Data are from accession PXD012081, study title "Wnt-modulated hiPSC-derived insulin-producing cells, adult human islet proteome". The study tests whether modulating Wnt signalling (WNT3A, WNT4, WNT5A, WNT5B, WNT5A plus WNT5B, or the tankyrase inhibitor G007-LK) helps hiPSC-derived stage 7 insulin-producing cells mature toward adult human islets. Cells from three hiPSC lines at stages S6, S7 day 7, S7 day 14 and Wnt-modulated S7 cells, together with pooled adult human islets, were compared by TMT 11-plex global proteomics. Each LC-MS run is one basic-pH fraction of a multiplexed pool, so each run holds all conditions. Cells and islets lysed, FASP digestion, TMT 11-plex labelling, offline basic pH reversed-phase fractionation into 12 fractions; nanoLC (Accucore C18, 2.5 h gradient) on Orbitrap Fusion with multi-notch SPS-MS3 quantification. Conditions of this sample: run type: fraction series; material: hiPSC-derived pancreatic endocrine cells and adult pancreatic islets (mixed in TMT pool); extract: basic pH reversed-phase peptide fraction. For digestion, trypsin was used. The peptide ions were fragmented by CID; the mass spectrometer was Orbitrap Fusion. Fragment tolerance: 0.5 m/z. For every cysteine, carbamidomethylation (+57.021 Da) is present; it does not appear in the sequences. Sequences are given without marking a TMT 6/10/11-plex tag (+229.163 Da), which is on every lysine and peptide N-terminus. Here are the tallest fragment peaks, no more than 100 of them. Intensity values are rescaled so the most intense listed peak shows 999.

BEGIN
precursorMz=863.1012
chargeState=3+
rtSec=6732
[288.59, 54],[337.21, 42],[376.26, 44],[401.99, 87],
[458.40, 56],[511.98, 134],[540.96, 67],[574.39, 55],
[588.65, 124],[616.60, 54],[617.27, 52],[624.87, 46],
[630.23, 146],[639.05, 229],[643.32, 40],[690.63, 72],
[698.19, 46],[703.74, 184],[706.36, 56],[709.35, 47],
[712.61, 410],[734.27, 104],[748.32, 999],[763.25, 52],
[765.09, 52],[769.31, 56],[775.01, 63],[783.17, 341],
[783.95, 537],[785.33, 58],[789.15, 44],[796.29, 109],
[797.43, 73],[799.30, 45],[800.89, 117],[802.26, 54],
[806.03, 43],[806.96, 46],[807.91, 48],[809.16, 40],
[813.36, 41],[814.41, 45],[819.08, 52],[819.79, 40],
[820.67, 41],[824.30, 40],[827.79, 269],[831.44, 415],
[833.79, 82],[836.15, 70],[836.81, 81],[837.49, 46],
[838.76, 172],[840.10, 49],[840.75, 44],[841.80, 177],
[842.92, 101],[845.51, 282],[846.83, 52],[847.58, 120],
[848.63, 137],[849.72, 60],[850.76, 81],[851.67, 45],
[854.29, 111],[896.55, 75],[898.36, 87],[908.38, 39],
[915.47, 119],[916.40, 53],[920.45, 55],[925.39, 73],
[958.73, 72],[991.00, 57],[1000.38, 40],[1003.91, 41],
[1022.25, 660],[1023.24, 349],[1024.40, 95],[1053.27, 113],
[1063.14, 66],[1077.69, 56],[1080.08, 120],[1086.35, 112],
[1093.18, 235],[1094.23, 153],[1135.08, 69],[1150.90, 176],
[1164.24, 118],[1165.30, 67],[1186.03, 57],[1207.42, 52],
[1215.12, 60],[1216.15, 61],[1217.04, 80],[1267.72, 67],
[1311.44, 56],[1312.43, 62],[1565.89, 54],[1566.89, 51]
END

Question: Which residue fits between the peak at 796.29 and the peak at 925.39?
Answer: Observed difference: 129.10. Matching residue: glutamate (E). Residue mass: 129.04.

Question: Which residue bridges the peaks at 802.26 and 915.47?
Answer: The match is leucine or isoleucine (L/I): gap 113.21, residue mass 113.08.

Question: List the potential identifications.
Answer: ATRDELPYTFAAPESYEELR [very high, 99%]

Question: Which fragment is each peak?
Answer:
| m/z | ion |
|---|---|
| 796.29 | y6 |
| 925.39 | y7 |
| 1022.25 | y8 |
| 1164.24 | y10 |
| 1311.44 | y11 |
| 836.81 | y14++ |
| 401.99 | b2 |
| 802.26 | b5 |
| 915.47 | b6 |
| 588.65 | b8++ |
| 639.05 | b9++ |
| 712.61 | b10++ |
| 748.32 | b11++ |
| 783.17 | b12++ |
| 1086.35 | b17++ |
| 1150.90 | b18++ |
| 827.79 | y14-H2O++ |
| 898.36 | b6-NH3 |
| 703.74 | b10-NH3++ or b10-H2O++ |
| 1093.18 | y9 or y18++ |
| 797.43 | y6 isotope |
| 916.40 | b6 isotope |
| 1023.24 | y8 isotope |
| 1165.30 | y10 isotope |

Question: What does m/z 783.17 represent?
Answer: The m/z 783.17 peak is b12++, meaning the first 12 residues (ATRDELPYTFAA), charge 2+.